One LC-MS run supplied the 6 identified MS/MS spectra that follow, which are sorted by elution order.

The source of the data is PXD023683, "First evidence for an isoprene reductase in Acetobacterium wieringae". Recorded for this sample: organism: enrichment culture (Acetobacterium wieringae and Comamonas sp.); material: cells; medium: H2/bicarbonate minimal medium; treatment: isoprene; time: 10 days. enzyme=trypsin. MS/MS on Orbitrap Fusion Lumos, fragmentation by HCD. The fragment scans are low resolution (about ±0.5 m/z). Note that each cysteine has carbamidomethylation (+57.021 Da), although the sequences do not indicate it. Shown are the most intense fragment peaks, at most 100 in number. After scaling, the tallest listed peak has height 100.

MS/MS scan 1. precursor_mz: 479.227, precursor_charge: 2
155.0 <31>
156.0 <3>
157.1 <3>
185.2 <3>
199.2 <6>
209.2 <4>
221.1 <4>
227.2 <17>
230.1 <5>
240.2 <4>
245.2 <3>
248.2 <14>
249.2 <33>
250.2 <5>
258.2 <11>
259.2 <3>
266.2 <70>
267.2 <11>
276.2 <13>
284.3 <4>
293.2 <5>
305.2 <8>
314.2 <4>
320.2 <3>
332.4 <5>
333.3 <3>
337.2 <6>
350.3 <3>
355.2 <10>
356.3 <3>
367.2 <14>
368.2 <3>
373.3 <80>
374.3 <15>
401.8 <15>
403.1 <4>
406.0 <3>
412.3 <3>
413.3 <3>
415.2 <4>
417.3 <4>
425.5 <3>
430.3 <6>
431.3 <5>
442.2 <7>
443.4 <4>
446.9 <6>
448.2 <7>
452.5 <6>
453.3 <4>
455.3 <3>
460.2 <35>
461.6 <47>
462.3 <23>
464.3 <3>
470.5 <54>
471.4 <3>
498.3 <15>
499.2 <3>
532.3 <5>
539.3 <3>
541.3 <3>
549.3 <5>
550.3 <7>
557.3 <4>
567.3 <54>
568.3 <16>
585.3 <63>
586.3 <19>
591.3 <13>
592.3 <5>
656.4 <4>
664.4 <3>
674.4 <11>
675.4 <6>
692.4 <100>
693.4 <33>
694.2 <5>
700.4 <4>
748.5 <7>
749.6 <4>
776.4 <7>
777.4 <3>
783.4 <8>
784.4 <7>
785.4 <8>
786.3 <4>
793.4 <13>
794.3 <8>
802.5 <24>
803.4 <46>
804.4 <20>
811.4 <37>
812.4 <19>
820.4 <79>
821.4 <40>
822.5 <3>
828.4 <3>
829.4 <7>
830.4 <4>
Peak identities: 276.2 y2, 373.3 y3, 460.2 y4, 591.3 y5, 692.4 y6, 820.4 y7, 266.2 b2, 367.2 b3, 498.3 b4, 585.3 b5, 811.4 b7, 258.2 y2-H2O, 355.2 y3-H2O, 674.4 y6-H2O, 802.5 y7-H2O, 401.8 y7-H2O^2, 248.2 b2-H2O, 249.2 b2-NH3, 350.3 b3-NH3, 567.3 b5-H2O, 664.4 b6-H2O, 793.4 b7-H2O, 783.4 a7, 470.5 precursor-H2O^2, 368.2 b3 isotope, 374.3 y3 isotope, 499.2 b4 isotope, 586.3 b5 isotope, 592.3 y5 isotope, 693.4 y6 isotope, 812.4 b7 isotope, 821.4 y7 isotope
Potential peptides: {"HQTMSPEK": 0.99}
Chemical formula: C39H64N12O14S | Calculated mass: 956.4386 Da | Precursor neutral mass: 956.439 Da

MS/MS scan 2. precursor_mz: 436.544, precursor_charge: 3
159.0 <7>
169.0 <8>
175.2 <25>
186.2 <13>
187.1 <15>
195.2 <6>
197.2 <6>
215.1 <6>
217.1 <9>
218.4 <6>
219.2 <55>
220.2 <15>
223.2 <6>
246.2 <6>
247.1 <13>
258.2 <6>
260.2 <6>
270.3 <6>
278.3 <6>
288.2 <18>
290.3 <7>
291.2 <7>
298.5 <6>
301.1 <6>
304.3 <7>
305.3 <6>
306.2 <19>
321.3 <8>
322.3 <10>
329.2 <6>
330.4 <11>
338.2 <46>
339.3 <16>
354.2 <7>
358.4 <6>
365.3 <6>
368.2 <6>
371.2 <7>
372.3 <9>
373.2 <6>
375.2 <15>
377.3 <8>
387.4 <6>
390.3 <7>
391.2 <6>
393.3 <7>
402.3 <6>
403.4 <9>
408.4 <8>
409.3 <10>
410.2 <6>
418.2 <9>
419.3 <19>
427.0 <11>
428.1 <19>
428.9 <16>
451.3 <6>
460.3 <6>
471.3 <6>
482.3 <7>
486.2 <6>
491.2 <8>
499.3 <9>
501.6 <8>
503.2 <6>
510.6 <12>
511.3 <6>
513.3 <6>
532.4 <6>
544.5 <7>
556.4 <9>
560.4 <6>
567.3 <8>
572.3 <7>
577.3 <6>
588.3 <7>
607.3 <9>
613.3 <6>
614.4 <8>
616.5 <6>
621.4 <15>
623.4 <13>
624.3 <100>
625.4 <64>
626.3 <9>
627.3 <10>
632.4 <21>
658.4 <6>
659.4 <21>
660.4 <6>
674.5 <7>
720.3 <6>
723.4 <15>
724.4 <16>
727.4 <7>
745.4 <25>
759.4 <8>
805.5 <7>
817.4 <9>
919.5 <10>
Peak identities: 175.2 y1, 288.2 y2, 403.4 y3, 621.4 y5, 720.3 y6, 817.4 y7, 409.3 y7^2, 217.1 b2, 354.2 b3, 491.2 b4, 588.3 b5, 510.6 b9^2
Potential peptides: {"TDHHPVMSDLR": 0.90}
Chemical formula: C54H86N18O18S | Calculated mass: 1306.6088 Da | Precursor neutral mass: 1306.610 Da

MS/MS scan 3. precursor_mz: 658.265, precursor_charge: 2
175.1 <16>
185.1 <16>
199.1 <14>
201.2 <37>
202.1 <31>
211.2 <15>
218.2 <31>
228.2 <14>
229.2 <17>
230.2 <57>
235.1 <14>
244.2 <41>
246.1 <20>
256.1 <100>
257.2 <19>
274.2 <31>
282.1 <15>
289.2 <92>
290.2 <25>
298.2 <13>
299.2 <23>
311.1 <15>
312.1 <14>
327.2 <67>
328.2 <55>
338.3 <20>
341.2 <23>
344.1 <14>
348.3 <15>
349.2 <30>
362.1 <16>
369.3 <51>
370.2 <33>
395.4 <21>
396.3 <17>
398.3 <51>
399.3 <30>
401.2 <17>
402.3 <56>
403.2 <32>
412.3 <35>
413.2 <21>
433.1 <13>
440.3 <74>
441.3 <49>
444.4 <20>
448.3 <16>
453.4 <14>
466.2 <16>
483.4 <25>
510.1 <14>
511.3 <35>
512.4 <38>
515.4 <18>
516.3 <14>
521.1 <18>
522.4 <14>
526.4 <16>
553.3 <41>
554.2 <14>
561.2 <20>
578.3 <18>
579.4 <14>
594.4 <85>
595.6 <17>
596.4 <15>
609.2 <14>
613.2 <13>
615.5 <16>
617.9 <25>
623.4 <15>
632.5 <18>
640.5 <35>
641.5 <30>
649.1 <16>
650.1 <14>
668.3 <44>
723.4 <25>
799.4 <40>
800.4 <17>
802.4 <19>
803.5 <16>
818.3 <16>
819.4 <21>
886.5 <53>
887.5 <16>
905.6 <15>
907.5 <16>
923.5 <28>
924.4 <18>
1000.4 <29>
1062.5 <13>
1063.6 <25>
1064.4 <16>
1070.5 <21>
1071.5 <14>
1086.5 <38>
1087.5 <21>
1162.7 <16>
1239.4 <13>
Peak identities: 349.2 y3, 553.3 y5, 668.3 y6, 799.4 y7, 886.5 y8, 1000.4 y9, 185.1 b2-NH3, 298.2 b3-H2O, 299.2 b3-NH3, 412.3 b4-H2O, 554.2 y5 isotope, 800.4 y7 isotope, 887.5 y8 isotope
Potential peptides: {"SNNNSMDGFSDK": 0.90}
Chemical formula: C51H78N16O23S | Calculated mass: 1314.5146 Da | Precursor neutral mass: 1314.515 Da

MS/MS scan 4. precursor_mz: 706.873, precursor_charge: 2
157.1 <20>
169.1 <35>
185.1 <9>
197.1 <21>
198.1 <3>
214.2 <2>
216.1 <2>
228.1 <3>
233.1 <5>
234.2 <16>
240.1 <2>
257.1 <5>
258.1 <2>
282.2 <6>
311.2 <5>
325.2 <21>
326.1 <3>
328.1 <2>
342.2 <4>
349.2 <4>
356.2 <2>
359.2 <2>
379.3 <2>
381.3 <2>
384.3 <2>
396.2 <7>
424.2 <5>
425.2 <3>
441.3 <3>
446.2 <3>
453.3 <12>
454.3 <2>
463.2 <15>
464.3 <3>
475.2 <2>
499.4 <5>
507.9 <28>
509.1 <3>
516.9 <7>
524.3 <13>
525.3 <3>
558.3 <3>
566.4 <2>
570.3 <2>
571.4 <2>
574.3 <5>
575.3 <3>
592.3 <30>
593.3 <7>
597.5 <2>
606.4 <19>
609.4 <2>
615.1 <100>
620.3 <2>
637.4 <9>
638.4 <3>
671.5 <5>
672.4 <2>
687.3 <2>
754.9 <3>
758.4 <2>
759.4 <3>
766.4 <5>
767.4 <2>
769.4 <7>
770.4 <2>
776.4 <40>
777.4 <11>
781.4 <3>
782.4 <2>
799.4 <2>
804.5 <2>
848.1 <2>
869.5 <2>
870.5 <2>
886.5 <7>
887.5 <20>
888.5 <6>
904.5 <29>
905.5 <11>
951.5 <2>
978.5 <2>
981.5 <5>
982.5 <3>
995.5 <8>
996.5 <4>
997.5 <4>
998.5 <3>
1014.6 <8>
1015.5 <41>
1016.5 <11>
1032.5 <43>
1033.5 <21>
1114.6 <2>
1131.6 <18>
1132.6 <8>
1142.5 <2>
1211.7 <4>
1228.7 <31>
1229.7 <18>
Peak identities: 234.2 y2, 349.2 y3, 463.2 y4, 592.3 y5, 776.4 y7, 904.5 y8, 1032.5 y9, 1131.6 y10, 1228.7 y11, 615.1 y11^2, 671.5 y12^2, 185.1 b2, 282.2 b3, 381.3 b4, 637.4 b6, 446.2 y4-NH3, 574.3 y5-H2O, 687.3 y6-H2O, 758.4 y7-H2O, 759.4 y7-NH3, 886.5 y8-H2O, 887.5 y8-NH3, 1014.6 y9-H2O, 1015.5 y9-NH3, 507.9 y9-H2O^2, 1211.7 y11-NH3, 804.5 b8-NH3, 157.1 a2, 609.4 a6, 464.3 y4 isotope, 593.3 y5 isotope, 638.4 b6 isotope, 777.4 y7 isotope, 888.5 y8-NH3 isotope, 905.5 y8 isotope, 1016.5 y9-NH3 isotope, 1033.5 y9 isotope, 1132.6 y10 isotope, 1229.7 y11 isotope
Potential peptides: {"ALPVQQAIENDSK": 0.99}
Chemical formula: C60H101N17O22 | Calculated mass: 1411.7307 Da | Precursor neutral mass: 1411.731 Da

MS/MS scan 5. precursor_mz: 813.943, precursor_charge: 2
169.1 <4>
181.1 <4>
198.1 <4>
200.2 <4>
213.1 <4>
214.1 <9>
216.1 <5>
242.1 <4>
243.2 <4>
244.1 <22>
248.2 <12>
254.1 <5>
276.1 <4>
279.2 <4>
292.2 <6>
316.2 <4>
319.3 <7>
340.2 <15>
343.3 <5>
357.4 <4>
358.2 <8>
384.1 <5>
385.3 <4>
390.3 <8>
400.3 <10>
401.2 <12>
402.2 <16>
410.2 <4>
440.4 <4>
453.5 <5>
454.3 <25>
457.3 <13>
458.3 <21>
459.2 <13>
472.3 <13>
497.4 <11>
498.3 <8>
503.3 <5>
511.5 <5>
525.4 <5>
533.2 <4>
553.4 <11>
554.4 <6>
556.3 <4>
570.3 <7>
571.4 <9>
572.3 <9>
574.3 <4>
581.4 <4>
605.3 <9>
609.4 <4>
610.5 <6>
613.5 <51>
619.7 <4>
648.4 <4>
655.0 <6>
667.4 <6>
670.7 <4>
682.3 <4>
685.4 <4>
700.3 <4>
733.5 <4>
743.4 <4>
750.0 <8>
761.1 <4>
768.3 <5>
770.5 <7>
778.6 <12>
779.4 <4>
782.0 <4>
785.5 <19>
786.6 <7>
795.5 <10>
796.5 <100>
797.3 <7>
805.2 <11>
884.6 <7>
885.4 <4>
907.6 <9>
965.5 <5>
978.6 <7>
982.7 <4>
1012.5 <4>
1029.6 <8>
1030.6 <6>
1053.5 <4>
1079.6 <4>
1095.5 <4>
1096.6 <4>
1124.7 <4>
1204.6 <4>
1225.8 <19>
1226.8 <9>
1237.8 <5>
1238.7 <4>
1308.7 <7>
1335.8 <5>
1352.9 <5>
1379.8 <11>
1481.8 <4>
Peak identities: 248.2 y2, 319.3 y3, 390.3 y4, 503.3 y5, 574.3 y6, 1029.6 y10, 1225.8 y12, 613.5 y12^2, 750.0 y15^2, 778.6 y16^2, 216.1 b3, 402.2 b5, 1053.5 b11, 1124.7 b12, 1237.8 b13, 1308.7 b14, 1379.8 b15, 1481.8 y15-NH3, 198.1 b3-H2O, 384.1 b5-H2O, 570.3 a7, 805.2 precursor-H2O^2, 1030.6 y10 isotope, 1226.8 y12 isotope, 1238.7 b13 isotope
Potential peptides: {"AGSADPVAIRDALAATK": 0.99}
Chemical formula: C69H119N21O24 | Calculated mass: 1625.8737 Da | Precursor neutral mass: 1625.871 Da

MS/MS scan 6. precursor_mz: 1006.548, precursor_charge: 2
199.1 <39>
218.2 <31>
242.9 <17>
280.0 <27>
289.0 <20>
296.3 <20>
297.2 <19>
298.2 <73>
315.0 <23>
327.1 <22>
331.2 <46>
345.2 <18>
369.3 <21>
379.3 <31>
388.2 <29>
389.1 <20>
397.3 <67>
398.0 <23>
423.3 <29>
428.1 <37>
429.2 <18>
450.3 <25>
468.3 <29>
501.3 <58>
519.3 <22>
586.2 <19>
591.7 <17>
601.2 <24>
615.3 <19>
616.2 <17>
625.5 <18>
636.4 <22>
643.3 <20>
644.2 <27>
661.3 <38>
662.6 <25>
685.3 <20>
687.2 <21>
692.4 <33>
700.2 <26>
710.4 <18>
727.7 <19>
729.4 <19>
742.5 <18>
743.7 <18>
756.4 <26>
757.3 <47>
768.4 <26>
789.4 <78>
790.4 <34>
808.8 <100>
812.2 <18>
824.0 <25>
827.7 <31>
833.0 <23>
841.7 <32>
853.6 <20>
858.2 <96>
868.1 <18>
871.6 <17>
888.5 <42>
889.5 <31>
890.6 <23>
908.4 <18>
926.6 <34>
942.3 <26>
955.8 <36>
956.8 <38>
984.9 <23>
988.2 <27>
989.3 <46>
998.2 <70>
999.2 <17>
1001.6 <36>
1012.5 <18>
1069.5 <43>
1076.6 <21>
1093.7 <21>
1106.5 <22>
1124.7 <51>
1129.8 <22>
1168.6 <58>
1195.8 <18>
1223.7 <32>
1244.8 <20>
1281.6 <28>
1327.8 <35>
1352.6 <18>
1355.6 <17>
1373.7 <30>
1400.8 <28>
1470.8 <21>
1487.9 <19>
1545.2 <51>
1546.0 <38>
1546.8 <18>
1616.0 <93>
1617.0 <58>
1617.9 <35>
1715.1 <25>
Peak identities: 218.2 y2, 331.2 y3, 388.2 y4, 501.3 y5, 661.3 y6, 789.4 y8, 888.5 y9, 1001.6 y10, 1129.8 y11, 1244.8 y12, 687.2 y13^2, 1487.9 y14, 1616.0 y16, 808.8 y16^2, 1715.1 y17, 858.2 y17^2, 199.1 b2, 298.2 b3, 397.3 b4, 468.3 b5, 768.4 b8, 1124.7 b11, 1223.7 b12, 756.4 b15^2, 643.3 y6-H2O, 1470.8 y14-NH3, 450.3 b5-H2O, 1106.5 b11-H2O, 369.3 a4, 790.4 y8 isotope, 889.5 y9 isotope, 1617.0 y16 isotope
Potential peptides: {"TPVVAGDQDKLVGACIGLAK": 0.99}
Chemical formula: C87H150N24O28S | Calculated mass: 2011.0772 Da | Precursor neutral mass: 2011.081 Da